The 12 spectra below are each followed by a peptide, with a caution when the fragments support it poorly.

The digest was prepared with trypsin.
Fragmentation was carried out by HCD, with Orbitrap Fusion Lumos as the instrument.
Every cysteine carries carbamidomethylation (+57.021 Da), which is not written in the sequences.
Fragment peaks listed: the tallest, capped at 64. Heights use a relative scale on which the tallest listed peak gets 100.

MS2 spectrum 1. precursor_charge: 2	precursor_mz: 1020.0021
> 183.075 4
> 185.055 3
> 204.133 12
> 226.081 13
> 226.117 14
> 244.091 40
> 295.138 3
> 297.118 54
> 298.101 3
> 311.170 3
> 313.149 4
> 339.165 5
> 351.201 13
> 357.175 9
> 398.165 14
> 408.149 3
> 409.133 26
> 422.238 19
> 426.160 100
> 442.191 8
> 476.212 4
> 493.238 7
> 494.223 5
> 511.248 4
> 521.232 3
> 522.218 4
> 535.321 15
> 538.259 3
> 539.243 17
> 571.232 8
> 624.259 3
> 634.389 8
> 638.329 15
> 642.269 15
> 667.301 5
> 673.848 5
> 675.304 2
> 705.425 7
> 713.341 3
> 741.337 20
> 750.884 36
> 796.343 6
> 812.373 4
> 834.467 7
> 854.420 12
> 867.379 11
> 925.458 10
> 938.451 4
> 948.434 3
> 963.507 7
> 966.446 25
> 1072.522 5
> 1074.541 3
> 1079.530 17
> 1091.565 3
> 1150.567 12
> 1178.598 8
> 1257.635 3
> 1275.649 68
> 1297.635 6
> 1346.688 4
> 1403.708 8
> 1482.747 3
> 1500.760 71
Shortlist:
1. [Gln->pyro-Glu]-QANELPGAPSQEEAVIAFGK | 0.99
Elemental formula: C90H139N23O31; Measured neutral mass: 2037.990 Da; Residues whose order the peaks leave open: Q1-A2, G19-K20
Fragment assignments:
m/z 426.16: b4
m/z 1500.76: y15
m/z 1275.65: y12
m/z 297.12: b3
m/z 244.09: internal NE
m/z 750.88: y15++
m/z 409.13: b4-NH3
m/z 422.24: y4
m/z 539.24: b5
m/z 535.32: y5
m/z 638.33: y12++
m/z 642.27: internal PSQEEA
m/z 226.12: internal PGA
m/z 398.17: a4
m/z 351.20: y3
m/z 226.08: internal NE-H2O
m/z 204.13: y2
m/z 357.18: internal NEL
m/z 442.19: internal PSQE
m/z 634.39: y6
m/z 1178.60: y11
m/z 1403.71: y14
m/z 571.23: internal PSQEE
m/z 834.47: y8
m/z 963.51: y9
m/z 705.43: y7
m/z 339.17: internal NEL-H2O
m/z 673.85: y13++
m/z 313.15: internal PSQ
m/z 511.25: a5
m/z 522.22: b5-NH3
m/z 183.08: b2
m/z 1346.69: y13
m/z 1091.57: y10
m/z 538.26: internal PGAPSQ
m/z 521.23: b5-H2O
m/z 408.15: b4-H2O
m/z 1482.75: y15-H2O
m/z 1074.54: y10-NH3
m/z 295.14: internal PSQ-H2O
m/z 1257.64: y12-H2O
m/z 948.43: b10
m/z 675.30: b7-H2O

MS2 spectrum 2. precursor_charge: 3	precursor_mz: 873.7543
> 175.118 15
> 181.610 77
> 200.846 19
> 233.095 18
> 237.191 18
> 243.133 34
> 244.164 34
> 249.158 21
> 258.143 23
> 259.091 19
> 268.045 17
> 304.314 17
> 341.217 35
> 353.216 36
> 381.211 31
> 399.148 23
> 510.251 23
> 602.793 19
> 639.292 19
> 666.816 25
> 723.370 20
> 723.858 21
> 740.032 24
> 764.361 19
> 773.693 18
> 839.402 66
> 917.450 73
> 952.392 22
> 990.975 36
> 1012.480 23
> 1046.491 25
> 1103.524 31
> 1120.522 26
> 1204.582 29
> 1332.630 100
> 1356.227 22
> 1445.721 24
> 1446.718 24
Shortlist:
1. [Gln->pyro-Glu]-QGVLEEFGVTMIGATADAIDKAEDR | 0.90
Elemental formula: C112H179N29O41S; Measured neutral mass: 2618.241 Da; Residues whose order the peaks leave open: Q1-L4, G8-V9, T10-M11, G13-A14, A16-D24
Fragment assignments:
m/z 1332.63: y13
m/z 917.45: y18++
m/z 839.40: y16++
m/z 353.22: a4
m/z 990.98: y19++
m/z 243.13: internal LE
m/z 381.21: b4
m/z 1103.52: y10
m/z 1204.58: y11
m/z 1046.49: y20-H2O++
m/z 666.82: y13++
m/z 1446.72: y14 13C
m/z 1445.72: y14
m/z 258.14: internal GVT
m/z 510.25: b5
m/z 723.37: y14++
m/z 639.29: b6
m/z 259.09: internal EE
m/z 602.79: y11++
m/z 233.10: internal TM
m/z 175.12: y1

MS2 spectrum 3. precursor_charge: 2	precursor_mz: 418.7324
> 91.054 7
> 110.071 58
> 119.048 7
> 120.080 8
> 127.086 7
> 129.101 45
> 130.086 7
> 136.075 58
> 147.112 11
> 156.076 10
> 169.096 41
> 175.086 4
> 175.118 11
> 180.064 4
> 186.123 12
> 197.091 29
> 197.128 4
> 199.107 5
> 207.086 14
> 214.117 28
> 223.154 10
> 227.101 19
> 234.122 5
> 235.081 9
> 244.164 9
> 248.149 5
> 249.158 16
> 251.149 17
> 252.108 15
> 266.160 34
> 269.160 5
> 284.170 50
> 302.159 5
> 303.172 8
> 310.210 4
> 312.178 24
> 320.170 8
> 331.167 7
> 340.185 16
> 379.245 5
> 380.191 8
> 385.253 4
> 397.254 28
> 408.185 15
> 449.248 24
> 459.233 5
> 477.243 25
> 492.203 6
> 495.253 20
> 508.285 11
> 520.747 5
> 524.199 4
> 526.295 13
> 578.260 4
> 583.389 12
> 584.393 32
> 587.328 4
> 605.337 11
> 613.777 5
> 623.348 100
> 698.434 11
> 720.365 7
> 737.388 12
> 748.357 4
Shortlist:
1. VNPELHK | 0.99
Elemental formula: C37H61N11O11; Measured neutral mass: 835.450 Da; Residues whose order the peaks leave open: none
Fragment assignments:
m/z 623.35: y5
m/z 110.07: imm H
m/z 284.17: y2
m/z 129.10: y1-H2O
m/z 266.16: y2-H2O
m/z 197.09: b2-NH3
m/z 397.25: y3
m/z 214.12: b2
m/z 477.24: internal PELH
m/z 312.18: y5++
m/z 227.10: internal PE
m/z 251.15: internal LH
m/z 340.19: internal PEL
m/z 526.30: y4
m/z 737.39: y6
m/z 186.12: a2
m/z 605.34: y5-H2O
m/z 508.29: y4-H2O
m/z 147.11: y1
m/z 223.15: internal LH-CO
m/z 303.17: y5-H2O++
m/z 380.19: internal ELH
m/z 130.09: y1-NH3
m/z 720.37: y6-NH3
m/z 379.25: y3-H2O
m/z 199.11: internal PE-CO

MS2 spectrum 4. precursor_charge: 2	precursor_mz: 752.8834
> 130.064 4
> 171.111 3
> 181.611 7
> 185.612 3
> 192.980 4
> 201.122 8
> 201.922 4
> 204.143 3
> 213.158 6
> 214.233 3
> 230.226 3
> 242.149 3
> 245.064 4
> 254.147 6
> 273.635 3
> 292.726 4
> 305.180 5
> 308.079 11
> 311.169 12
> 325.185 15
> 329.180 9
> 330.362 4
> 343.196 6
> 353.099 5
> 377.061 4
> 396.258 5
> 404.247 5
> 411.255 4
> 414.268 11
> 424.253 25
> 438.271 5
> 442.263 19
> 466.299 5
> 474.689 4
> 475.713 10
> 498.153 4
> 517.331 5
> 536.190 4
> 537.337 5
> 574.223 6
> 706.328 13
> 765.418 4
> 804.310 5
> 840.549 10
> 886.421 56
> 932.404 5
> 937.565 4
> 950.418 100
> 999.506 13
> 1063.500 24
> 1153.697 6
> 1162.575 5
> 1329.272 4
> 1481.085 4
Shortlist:
1. LGATVIPM[Oxidation]SGGQTEK | 0.90
Elemental formula: C63H109N17O23S; Measured neutral mass: 1503.752 Da; Residues whose order the peaks leave open: L1-G2, P7-M8, S9-K15
Fragment assignments:
m/z 950.42: y9
m/z 886.42: y9-CH4SO
m/z 424.25: b5-H2O
m/z 1063.50: y10
m/z 442.26: b5
m/z 325.19: b4-H2O
m/z 706.33: y7
m/z 999.51: y10-CH4SO
m/z 414.27: a5
m/z 475.71: y9++
m/z 329.18: internal GATV
m/z 201.12: internal TV
m/z 574.22: internal PM[Oxidation]SGGQ
m/z 343.20: b4
m/z 213.16: internal VI
m/z 537.34: b6-H2O
m/z 1162.58: y11
m/z 932.40: y9-H2O
m/z 411.26: internal TVIP
m/z 171.11: b2
m/z 242.15: b3

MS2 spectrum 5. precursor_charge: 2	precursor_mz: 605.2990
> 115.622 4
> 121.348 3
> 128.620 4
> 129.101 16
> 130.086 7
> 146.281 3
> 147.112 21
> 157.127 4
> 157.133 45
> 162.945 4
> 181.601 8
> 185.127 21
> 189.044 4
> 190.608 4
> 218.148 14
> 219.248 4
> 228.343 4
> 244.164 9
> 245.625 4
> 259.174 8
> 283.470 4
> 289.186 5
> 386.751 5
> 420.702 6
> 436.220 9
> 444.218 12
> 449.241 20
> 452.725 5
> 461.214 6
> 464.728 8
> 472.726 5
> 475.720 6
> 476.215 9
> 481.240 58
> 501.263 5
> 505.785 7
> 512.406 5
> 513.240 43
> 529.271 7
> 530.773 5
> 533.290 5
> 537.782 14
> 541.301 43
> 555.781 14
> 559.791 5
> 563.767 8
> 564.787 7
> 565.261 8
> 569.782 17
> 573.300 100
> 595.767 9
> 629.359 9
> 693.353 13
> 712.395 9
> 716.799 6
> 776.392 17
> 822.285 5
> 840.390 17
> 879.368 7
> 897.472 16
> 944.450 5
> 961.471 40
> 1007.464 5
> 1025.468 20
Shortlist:
1. ALGQM[Oxidation]KEM[Oxidation]AAK | 0.99
Elemental formula: C49H88N14O17S2; Measured neutral mass: 1208.583 Da; Residues whose order the peaks leave open: G3-Q4
Fragment assignments:
m/z 573.30: parent-CH4SO++
m/z 481.24: y9-CH4SO++
m/z 157.13: a2
m/z 513.24: y9++
m/z 961.47: y9-CH4SO
m/z 147.11: y1
m/z 185.13: b2
m/z 1025.47: y9
m/z 840.39: y7
m/z 776.39: y7-CH4SO
m/z 569.78: y10++
m/z 129.10: y1-H2O
m/z 218.15: y2
m/z 537.78: y10-CH4SO++
m/z 693.35: y6
m/z 436.22: y4
m/z 629.36: y6-CH4SO
m/z 476.22: y8-NH3++
m/z 565.26: y5
m/z 130.09: y1-NH3
m/z 475.72: y8-H2O++
m/z 420.70: y7++
m/z 461.21: b8++
m/z 501.26: y5-CH4SO
m/z 1007.46: y9-H2O
m/z 289.19: y3

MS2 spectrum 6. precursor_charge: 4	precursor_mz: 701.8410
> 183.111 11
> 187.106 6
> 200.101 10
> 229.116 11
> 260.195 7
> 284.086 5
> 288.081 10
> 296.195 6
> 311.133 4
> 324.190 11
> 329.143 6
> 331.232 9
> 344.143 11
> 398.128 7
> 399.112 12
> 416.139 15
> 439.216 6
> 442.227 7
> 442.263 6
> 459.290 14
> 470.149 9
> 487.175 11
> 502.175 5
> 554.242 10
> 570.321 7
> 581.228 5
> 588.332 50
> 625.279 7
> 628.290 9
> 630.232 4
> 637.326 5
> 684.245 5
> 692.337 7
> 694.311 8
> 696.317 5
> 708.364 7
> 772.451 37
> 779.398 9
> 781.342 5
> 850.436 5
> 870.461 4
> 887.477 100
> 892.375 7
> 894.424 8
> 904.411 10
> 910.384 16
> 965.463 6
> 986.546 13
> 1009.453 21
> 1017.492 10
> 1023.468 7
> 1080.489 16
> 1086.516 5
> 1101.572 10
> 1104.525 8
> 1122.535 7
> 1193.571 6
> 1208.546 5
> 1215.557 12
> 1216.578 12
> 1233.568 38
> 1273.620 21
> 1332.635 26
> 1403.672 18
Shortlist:
1. [Gln->pyro-Glu]-QVIDDAAAHLSEVAQGDDVDAIEQAIK | 0.99
Elemental formula: C119H190N32O46; Measured neutral mass: 2803.335 Da; Residues whose order the peaks leave open: Q1-I3, A8-H9, G16-D17, A21-I22, I26-K27
Fragment assignments:
m/z 887.48: y8
m/z 588.33: y5
m/z 1233.57: b12
m/z 772.45: y7
m/z 1332.64: b13
m/z 1273.62: y12
m/z 1403.67: b14
m/z 416.14: internal QGDD
m/z 459.29: y4
m/z 986.55: y9
m/z 1215.56: b12-H2O
m/z 183.11: a2
m/z 344.14: internal IDD
m/z 229.12: internal ID
m/z 324.19: b3
m/z 200.10: internal AQ
m/z 904.41: b9
m/z 554.24: b5
m/z 1017.49: b10
m/z 288.08: internal GDD
m/z 1101.57: y10
m/z 331.23: y3
m/z 1104.53: b11
m/z 894.42: y17++
m/z 625.28: b6
m/z 692.34: y13-H2O++
m/z 570.32: y5-H2O
m/z 260.20: y2
m/z 442.23: internal AIEQ
m/z 329.14: internal EQA
m/z 296.20: a3
m/z 442.26: y4-NH3
m/z 439.22: b4
m/z 696.32: b7
m/z 1086.52: b11-H2O
m/z 311.13: internal EQA-H2O

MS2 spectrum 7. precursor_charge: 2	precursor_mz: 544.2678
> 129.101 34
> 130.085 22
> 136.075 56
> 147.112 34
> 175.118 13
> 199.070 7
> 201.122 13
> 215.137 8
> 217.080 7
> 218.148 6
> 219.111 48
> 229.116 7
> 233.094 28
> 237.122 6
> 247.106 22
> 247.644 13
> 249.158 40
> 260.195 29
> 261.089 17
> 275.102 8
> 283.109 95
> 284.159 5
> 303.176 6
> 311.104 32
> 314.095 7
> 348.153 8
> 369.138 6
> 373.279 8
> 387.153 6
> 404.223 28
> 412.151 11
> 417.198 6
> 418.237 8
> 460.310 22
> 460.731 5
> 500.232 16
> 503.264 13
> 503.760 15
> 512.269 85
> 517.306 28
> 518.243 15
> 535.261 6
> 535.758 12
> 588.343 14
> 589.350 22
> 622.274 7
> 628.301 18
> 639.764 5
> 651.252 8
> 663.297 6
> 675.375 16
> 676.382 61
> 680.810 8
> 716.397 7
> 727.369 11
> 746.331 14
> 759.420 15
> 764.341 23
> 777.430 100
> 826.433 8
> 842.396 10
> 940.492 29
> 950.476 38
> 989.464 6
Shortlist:
1. M[Oxidation]YTSESLIK | 0.99
Elemental formula: C47H78N10O17S; Measured neutral mass: 1086.521 Da; Residues whose order the peaks leave open: none
Fragment assignments:
m/z 777.43: y7
m/z 283.11: a2
m/z 512.27: parent-CH4SO++
m/z 676.38: y6
m/z 136.08: imm Y
m/z 129.10: y1-H2O
m/z 147.11: y1
m/z 311.10: b2
m/z 260.20: y2
m/z 940.49: y8
m/z 764.34: b7-CH4SO
m/z 460.31: y4
m/z 130.09: y1-NH3
m/z 247.11: b2-CH4SO
m/z 589.35: y5
m/z 759.42: y7-H2O
m/z 201.12: internal SL
m/z 535.76: parent-NH3++
m/z 412.15: b3
m/z 373.28: y3
m/z 348.15: b3-CH4SO
m/z 217.08: internal SE
m/z 199.07: internal SE-H2O
m/z 417.20: internal SESL
m/z 535.26: parent-H2O++

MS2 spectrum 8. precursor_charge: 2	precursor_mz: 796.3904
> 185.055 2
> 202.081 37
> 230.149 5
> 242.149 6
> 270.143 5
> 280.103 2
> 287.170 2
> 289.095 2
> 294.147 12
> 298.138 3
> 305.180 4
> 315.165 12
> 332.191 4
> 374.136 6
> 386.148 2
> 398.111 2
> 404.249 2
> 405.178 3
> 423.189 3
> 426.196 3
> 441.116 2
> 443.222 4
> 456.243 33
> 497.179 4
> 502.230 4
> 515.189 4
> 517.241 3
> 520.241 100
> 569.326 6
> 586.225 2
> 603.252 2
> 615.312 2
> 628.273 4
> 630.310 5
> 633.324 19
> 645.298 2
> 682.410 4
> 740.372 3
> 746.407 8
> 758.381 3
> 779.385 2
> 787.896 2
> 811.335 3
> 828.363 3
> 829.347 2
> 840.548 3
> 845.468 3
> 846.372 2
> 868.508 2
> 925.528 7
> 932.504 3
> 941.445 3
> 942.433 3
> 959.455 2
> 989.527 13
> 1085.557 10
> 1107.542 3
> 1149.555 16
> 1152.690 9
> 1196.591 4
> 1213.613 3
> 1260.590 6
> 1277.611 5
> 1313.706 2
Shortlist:
1. SNIQCGSVLLPEM[Oxidation]K | 0.99
Elemental formula: C66H114N18O23S2; Measured neutral mass: 1590.766 Da; Residues whose order the peaks leave open: S1-N2, M13-K14
Fragment assignments:
m/z 520.24: y4
m/z 202.08: b2
m/z 456.24: y4-CH4SO
m/z 633.32: y5
m/z 1149.56: y10
m/z 989.53: y9
m/z 294.15: y2
m/z 315.17: b3
m/z 1085.56: y10-CH4SO
m/z 746.41: y6
m/z 925.53: y9-CH4SO
m/z 569.33: y5-CH4SO
m/z 242.15: internal IQ
m/z 374.14: internal PEM[Oxidation]
m/z 1260.59: y11-NH3
m/z 630.31: y11-H2O++
m/z 1277.61: y11
m/z 230.15: y2-CH4SO
m/z 443.22: b4
m/z 502.23: y4-H2O
m/z 682.41: y6-CH4SO
m/z 845.47: y7
m/z 828.36: b8-H2O
m/z 426.20: b4-NH3
m/z 423.19: y3
m/z 932.50: y8
m/z 298.14: b3-NH3
m/z 941.45: b9-H2O
m/z 1213.61: y11-CH4SO
m/z 942.43: b9-NH3
m/z 405.18: y3-H2O
m/z 959.46: b9
m/z 289.10: internal QC
m/z 829.35: b8-NH3
m/z 287.17: a3
m/z 603.25: b5
m/z 185.06: b2-NH3
m/z 846.37: b8
m/z 868.51: y8-CH4SO
m/z 615.31: y5-H2O
m/z 586.23: b5-NH3

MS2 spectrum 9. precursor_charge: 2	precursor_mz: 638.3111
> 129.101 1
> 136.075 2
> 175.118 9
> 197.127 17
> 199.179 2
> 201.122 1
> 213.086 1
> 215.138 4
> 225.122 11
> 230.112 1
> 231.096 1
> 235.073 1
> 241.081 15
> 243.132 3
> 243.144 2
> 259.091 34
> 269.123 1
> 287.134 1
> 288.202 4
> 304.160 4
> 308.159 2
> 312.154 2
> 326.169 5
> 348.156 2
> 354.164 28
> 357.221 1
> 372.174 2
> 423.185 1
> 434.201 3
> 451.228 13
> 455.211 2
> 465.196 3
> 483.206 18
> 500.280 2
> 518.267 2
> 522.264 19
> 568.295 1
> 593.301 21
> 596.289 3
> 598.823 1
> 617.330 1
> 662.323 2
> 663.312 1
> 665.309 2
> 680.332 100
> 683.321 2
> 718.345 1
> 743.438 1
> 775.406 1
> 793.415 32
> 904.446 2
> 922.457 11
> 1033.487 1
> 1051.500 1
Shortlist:
1. [Gln->pyro-Glu]-QIEEISAAFER | 0.99
Elemental formula: C56H86N14O20; Measured neutral mass: 1274.608 Da; Residues whose order the peaks leave open: Q1-I2
Fragment assignments:
m/z 680.33: y6
m/z 259.09: internal EE
m/z 793.42: y7
m/z 354.16: b3
m/z 593.30: y5
m/z 522.26: y4
m/z 483.21: b4
m/z 197.13: a2
m/z 241.08: internal EE-H2O
m/z 451.23: y3
m/z 922.46: y8
m/z 225.12: b2
m/z 175.12: y1
m/z 326.17: a3
m/z 304.16: y2
m/z 215.14: internal IE-CO
m/z 465.20: b4-H2O
m/z 243.13: internal IE
m/z 434.20: y3-NH3
m/z 596.29: b5
m/z 904.45: y8-H2O
m/z 662.32: y6-H2O
m/z 455.21: a4
m/z 372.17: internal IEE
m/z 348.16: internal AFE
m/z 665.31: b6-H2O
m/z 683.32: b6
m/z 287.13: y2-NH3
m/z 568.30: a5
m/z 1033.49: y9-H2O
m/z 231.10: internal EE-CO
m/z 1051.50: y9
m/z 201.12: internal IS
m/z 230.11: internal SAA
m/z 775.41: y7-H2O
m/z 663.31: y6-NH3

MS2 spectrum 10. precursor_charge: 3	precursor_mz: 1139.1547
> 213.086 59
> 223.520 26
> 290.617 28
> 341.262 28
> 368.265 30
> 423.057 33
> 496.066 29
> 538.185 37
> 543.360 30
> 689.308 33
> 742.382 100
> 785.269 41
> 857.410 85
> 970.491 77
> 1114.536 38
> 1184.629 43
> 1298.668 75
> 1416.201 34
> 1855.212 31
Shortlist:
1. GGPDGGDGGDGGDVWM[Oxidation]EADENLNTLIDYRFEK | 0.60
Measured neutral mass: 3414.442 Da
Fragment assignments:
m/z 742.38: y5
m/z 857.41: y6
m/z 970.49: y7
m/z 1298.67: y10
m/z 213.09: internal PD
m/z 1184.63: y9
m/z 785.27: b10
m/z 538.19: b7-H2O

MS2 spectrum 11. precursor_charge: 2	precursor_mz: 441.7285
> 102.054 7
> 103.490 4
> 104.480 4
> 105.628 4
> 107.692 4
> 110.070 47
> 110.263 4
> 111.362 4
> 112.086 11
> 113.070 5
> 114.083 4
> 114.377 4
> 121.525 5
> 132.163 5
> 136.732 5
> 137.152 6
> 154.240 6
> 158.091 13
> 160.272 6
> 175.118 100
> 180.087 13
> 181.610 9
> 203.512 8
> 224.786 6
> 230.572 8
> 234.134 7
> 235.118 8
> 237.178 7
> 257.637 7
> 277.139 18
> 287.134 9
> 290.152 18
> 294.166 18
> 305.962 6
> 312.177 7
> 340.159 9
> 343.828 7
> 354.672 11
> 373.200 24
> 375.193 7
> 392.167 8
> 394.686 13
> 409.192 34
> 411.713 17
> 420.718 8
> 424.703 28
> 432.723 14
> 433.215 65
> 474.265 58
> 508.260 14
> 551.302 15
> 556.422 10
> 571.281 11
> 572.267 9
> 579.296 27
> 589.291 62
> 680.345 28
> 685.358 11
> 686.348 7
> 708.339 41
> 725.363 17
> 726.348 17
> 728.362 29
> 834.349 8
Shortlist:
1. HRDVAER | 0.99
Elemental formula: C35H59N15O12; Measured neutral mass: 881.442 Da; Residues whose order the peaks leave open: none
Fragment assignments:
m/z 175.12: y1
m/z 433.22: parent-NH3++
m/z 589.29: y5
m/z 474.27: y4
m/z 110.07: imm H
m/z 708.34: b6
m/z 409.19: b3
m/z 728.36: y6-NH3
m/z 680.35: a6
m/z 579.30: b5
m/z 373.20: y6++
m/z 290.15: b5++
m/z 294.17: b2
m/z 277.14: b2-NH3
m/z 551.30: a5
m/z 508.26: b4
m/z 432.72: parent-H2O++
m/z 158.09: y1-NH3
m/z 571.28: y5-H2O
m/z 354.67: b6++
m/z 112.09: imm R-NH3
m/z 572.27: y5-NH3
m/z 287.13: y2-NH3
m/z 392.17: b3-NH3
m/z 102.05: imm E
m/z 375.19: y3

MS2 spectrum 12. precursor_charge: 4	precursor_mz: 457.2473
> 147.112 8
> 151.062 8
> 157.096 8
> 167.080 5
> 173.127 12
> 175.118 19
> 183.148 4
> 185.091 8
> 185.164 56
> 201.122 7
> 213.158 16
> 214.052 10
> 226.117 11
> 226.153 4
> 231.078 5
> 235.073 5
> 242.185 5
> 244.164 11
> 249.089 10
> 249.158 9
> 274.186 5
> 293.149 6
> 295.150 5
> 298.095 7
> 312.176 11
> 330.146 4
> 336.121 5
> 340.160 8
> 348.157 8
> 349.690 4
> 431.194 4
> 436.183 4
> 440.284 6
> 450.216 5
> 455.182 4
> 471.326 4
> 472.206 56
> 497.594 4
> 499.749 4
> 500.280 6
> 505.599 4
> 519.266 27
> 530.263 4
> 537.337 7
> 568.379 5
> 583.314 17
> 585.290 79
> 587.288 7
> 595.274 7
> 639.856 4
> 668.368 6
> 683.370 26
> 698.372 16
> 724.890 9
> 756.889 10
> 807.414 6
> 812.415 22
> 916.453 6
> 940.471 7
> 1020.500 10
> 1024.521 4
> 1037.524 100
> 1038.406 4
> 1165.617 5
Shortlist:
1. IVTM[Oxidation]SLKPQNILCHR | 0.99
Elemental formula: C78H136N24O22S2; Measured neutral mass: 1824.960 Da; Residues whose order the peaks leave open: I1-V2
Fragment assignments:
m/z 1037.52: y8
m/z 585.29: y4
m/z 185.16: a2
m/z 472.21: y3
m/z 519.27: y8++
m/z 683.37: y11++
m/z 812.42: y6
m/z 175.12: y1
m/z 583.31: y9++
m/z 698.37: y5
m/z 213.16: b2
m/z 173.13: internal VT-CO
m/z 312.18: y2
m/z 226.12: internal PQ
m/z 756.89: y12++
m/z 1020.50: y8-NH3
m/z 249.09: internal TM[Oxidation]
m/z 724.89: y12-CH4SO++
m/z 340.16: internal PQN
m/z 348.16: internal VTM[Oxidation]
m/z 201.12: internal VT
m/z 940.47: y7
m/z 298.10: internal CH
m/z 293.15: y4++
m/z 807.41: y13++
m/z 1165.62: y9
m/z 336.12: internal TM[Oxidation]S
m/z 295.15: y2-NH3
m/z 231.08: internal TM[Oxidation]-H2O
m/z 242.19: internal LK
m/z 235.07: internal M[Oxidation]S
m/z 530.26: b5-H2O
m/z 226.15: internal KP
m/z 455.18: y3-NH3
m/z 330.15: internal VTM[Oxidation]-H2O
m/z 639.86: y10++
m/z 349.69: y5++